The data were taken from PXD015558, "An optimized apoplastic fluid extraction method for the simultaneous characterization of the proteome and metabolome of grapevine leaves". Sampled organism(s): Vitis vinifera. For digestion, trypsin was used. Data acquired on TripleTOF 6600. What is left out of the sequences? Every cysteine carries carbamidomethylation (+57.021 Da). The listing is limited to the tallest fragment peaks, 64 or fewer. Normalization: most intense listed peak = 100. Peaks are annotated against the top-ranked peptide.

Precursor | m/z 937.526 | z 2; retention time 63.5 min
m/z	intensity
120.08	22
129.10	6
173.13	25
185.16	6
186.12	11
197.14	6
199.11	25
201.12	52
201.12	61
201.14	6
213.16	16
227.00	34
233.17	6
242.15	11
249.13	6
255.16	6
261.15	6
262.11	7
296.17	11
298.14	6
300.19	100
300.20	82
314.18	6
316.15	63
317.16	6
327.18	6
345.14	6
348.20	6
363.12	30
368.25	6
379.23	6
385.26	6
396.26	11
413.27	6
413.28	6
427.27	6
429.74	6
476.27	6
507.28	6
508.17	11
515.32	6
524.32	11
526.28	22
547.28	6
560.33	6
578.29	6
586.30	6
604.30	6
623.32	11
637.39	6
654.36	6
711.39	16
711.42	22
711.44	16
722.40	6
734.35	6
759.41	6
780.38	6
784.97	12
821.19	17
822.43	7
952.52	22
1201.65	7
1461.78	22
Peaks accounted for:
316.15	y3
526.28	y5
654.36	y6
711.39	y7
952.52	y9
1461.78	y13
201.12	b2
300.19	b3
413.27	b4
560.33	b5
298.14	y3-H2O
822.43	y8-NH3
722.40	y13-H2O 2+
173.13	a2
185.16	internal-LV-CO
186.12	internal-GK
213.16	internal-LV
242.15	internal-LQ
261.15	internal-LF
262.11	internal-FN
314.18	internal-QGK
396.26	internal-GKPL
120.08	imm(F)
Top hit: SLVLFNTFLQGKPLPEA - 99%
Modified residues: none
Theoretical neutral mass: 1873.0349 Da
Share of listed intensity explained: 48%
Bonds covered: 9 of 16
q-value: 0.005
Peptide ends: one end was not made by the enzyme
Stretches of unproven order: S1-L2, N6-F8, L9-Q10, P13-L14, P15-A17